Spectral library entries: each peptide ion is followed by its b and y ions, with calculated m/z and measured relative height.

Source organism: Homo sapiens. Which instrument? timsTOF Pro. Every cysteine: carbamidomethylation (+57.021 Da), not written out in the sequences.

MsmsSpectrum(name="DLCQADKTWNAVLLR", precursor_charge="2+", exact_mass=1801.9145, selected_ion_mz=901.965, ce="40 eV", mzs=[229.1183,288.2030,389.1489,401.2871,500.3555,517.2075,571.3926,588.2446,685.4355,703.2715,871.5148,932.4142,972.5625,1100.6575,1215.6844,1303.5736,1414.7802,1515.7261], intensities=[0.47,0.34,0.97,0.62,0.17,0.19,0.40,1.00,0.43,0.83,0.67,0.34,0.38,0.71,0.59,0.90,0.17,0.78], annotation=["b2","y2","b3","y3","y4","b4","y5","b5","y6","b6","y7","b8","y8","y9","y10","b11","y12","b13"])

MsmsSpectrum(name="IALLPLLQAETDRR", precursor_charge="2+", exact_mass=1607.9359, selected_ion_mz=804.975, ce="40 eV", mzs=[185.1284,298.2125,331.2201,411.2966,446.2470,508.3493,547.2947,621.4334,676.3373,747.3744,862.5760,875.4330,933.6132,1198.6538,1278.7303], intensities=[0.43,0.58,1.00,0.59,0.44,0.55,0.11,0.22,0.10,0.32,0.21,0.12,0.19,0.48,0.09], annotation=["b2","b3","y2","b4","y3","b5","y4","b6","y5","y6","b8","y7","b9","y10","b12"])

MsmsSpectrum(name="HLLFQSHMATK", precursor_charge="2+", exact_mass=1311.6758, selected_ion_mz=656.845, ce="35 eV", mzs=[251.1503,587.2970,639.3613,863.4523,949.4560,994.4927,1062.5400,1065.5299], intensities=[0.60,0.35,0.25,1.00,0.37,0.76,0.21,0.40], annotation=["b2","y5","b5","b7","y8","b8","y9","b9"])

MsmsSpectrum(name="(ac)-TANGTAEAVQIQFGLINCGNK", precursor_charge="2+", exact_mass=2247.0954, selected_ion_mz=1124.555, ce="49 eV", mzs=[318.1772,329.1456,386.1670,478.2079,487.2147,558.2518,592.2508,687.2944,705.3348,758.3315,818.4189,857.4000,875.4404,985.4585,1022.5088,1098.5426,1150.5674,1263.6514,1373.6696,1391.7100,1490.7784], intensities=[0.51,0.67,0.51,0.77,0.91,0.50,0.63,0.86,0.51,0.99,0.14,0.83,0.39,0.11,0.49,1.00,0.71,0.10,0.41,0.39,0.26], annotation=["y3","b3","b4","y4","b5","b6","y5","b7","y6","b8","y7","b9","y8","b10","y9","b11","y10","y11","b13","y12","y13"])

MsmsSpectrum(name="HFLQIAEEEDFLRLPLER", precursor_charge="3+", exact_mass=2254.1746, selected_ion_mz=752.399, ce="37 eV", mzs=[285.1346,398.2187,514.2984,522.3217,526.2772,549.2667,579.8351,639.3613,710.3984,773.3990,808.9175,865.4596,929.4889,986.0309,1059.5652,1158.6630], intensities=[1.00,0.95,0.24,0.31,0.13,0.39,0.43,0.31,0.63,0.69,0.51,0.55,0.29,0.29,0.60,0.42], annotation=["b2","b3","y4","y8²⁺","b4","b9²⁺","y9²⁺","b5","b6","y12²⁺","y13²⁺","y14²⁺","y15²⁺","y16²⁺","y17²⁺","y9"])

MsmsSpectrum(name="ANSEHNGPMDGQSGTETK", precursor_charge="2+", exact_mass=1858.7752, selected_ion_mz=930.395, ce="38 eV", mzs=[248.1605,535.2722,539.2208,622.3043,653.2638,710.2852,750.3629,807.3843,922.4113,938.3785,1053.4054,1207.5260,1238.4855,1321.5688], intensities=[0.90,0.78,0.41,0.51,0.76,0.77,0.12,0.64,0.58,0.28,1.00,0.77,0.12,0.12], annotation=["y2","y5","b5","y6","b6","b7","y7","y8","y9","b9","b10","y12","b12","y13"])

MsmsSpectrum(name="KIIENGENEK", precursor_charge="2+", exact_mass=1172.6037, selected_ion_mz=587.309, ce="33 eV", mzs=[276.1554,355.2704,390.1983,484.3130,519.2409,576.2624,690.3053,784.4199,819.3479,932.4319,1027.5055,1045.5160], intensities=[0.22,0.33,0.42,0.58,0.23,0.44,0.49,0.16,0.41,1.00,0.26,0.35], annotation=["y2","b3","y3","b4","y4","y5","y6","b7","y7","y8","b9","y9"])

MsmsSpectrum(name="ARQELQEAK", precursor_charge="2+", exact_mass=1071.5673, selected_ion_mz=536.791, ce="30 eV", mzs=[218.1499,228.1455,347.1925,356.2041,475.2511,485.2467,598.3307,726.3893,845.4363,855.4319,926.4690], intensities=[0.46,0.27,0.16,0.54,0.29,0.52,1.00,0.13,0.13,0.99,0.29], annotation=["y2","b2","y3","b3","y4","b4","b5","b6","y7","b7","b8"])

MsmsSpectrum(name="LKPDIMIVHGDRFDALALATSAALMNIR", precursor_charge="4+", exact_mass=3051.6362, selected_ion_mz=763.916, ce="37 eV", mzs=[242.1863,288.2030,402.2459,438.2420,454.2660,524.2844,533.2864,567.3501,646.3705,688.3794,717.4076,765.9191,788.4447,819.4271,854.9456,875.4767,910.5430,911.4876,917.5038,947.0062,976.5244,1003.5280,1003.5482,1039.0668,1047.5615,1047.6019,1121.5917,1168.6252,1204.1438,1344.7667], intensities=[0.14,0.17,0.07,0.29,0.22,0.32,0.57,0.06,0.55,0.31,1.00,0.13,0.60,0.14,0.07,0.64,0.22,0.29,0.17,0.52,0.48,0.06,0.15,0.13,0.13,0.06,0.26,0.23,0.33,0.06], annotation=["b2","y2","y3","y8²⁺","b4","y10²⁺","y4","b5","y5","b12²⁺","y6","y15²⁺","y7","b14²⁺","b15²⁺","y8","b8","b16²⁺","y17²⁺","b17²⁺","y9","y19²⁺","b18²⁺","b19²⁺","y10","b9","y21²⁺","b22²⁺","b23²⁺","y13"])

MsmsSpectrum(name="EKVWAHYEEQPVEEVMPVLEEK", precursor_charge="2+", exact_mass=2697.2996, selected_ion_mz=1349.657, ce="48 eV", mzs=[518.2820,714.4033,914.4519,1073.5547,1398.7185], intensities=[0.77,0.81,0.96,1.00,0.42], annotation=["y4","y6","b7","y9","y12"])